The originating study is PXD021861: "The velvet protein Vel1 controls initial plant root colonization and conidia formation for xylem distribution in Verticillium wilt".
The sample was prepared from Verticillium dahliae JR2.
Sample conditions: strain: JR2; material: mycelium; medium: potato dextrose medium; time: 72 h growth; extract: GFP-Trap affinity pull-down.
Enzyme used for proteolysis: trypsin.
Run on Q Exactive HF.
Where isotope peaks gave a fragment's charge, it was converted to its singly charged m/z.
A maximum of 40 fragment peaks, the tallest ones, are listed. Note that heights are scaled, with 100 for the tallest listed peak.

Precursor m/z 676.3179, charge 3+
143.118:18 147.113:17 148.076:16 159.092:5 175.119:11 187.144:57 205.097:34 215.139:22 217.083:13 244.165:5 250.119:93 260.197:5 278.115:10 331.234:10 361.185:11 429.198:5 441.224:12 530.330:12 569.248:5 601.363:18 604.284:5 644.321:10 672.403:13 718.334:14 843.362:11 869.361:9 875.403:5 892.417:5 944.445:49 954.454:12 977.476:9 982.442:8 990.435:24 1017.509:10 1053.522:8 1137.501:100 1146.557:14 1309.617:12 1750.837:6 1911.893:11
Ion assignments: y1 +K 147.11, y2 +I 260.20, y3 +A 331.23, y5 +AQ 530.33, y6 +A 601.36, y7 +A 672.40, y10 +TDE 1017.51, y11 +E 1146.56, y12 +Y 1309.62, b2 +[Carbamidomethyl]-GY 278.12, b6 718.33, a2 250.12, int. GFVH 441.22
Sequence: [Carbamidomethyl]-GYGFVHYETDEAAAQAIK - 60% / GYGFVH[Carbamidomethyl]YETDEAAAQAIK - 10%
Same sequence; the site is what is uncertain.
Precursor neutral mass: 2025.932 Da